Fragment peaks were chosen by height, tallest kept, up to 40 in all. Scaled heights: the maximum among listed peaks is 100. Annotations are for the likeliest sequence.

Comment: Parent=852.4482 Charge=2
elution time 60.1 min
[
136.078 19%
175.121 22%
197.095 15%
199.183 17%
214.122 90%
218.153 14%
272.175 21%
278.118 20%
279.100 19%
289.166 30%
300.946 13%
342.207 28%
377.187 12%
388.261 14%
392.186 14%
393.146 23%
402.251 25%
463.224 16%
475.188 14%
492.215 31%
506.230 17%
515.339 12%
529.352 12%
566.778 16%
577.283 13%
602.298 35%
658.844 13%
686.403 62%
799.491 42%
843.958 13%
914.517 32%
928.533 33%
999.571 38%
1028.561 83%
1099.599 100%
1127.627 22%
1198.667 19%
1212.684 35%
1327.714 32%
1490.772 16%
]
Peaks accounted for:
1099.60  y10
214.12  b2
1028.56  y9
686.40  y6
799.49  y7
1212.68  y11
1327.71  y12
914.52  y8
492.22  b4
289.17  y2
402.25  y3
393.15  internal NYD
175.12  y1
278.12  internal NY
136.08  immonium Y
279.10  internal YD
506.23  internal NYDL
1490.77  y13
463.22  internal YDLA
197.10  b2-NH3
392.19  internal YDL
475.19  b4-NH3
515.34  y4
377.19  b3
Rank 1: VNYDLANDLGNLLNR
Conf.: 99%
Elemental formula: C73H118N22O25
Error: +10.6 ppm
Backbone bonds with an ion: 12 of 14
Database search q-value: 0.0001
Measured neutral mass: 1702.882 Da
Order taken from the database: V1-N2, G10-N11
Another precursor seems to contribute: LLDYAQAGDNIGALLR, 2+, precursor 851.97. Ions: b3 342.21, y5 529.35, y9 928.53, y10 999.57, y11 1127.63, y12 1198.67

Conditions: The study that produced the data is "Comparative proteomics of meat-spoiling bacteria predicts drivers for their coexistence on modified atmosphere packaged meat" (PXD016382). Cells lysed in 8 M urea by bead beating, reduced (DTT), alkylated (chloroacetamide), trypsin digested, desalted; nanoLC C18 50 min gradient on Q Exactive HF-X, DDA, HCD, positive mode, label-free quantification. Recorded for this sample: material: bacterial cells; medium: meat simulation medium; time: exponential growth phase. The protein sample was treated with trypsin for digestion. The measurements used Q Exactive HF-X as the mass spectrometer and HCD for fragmentation.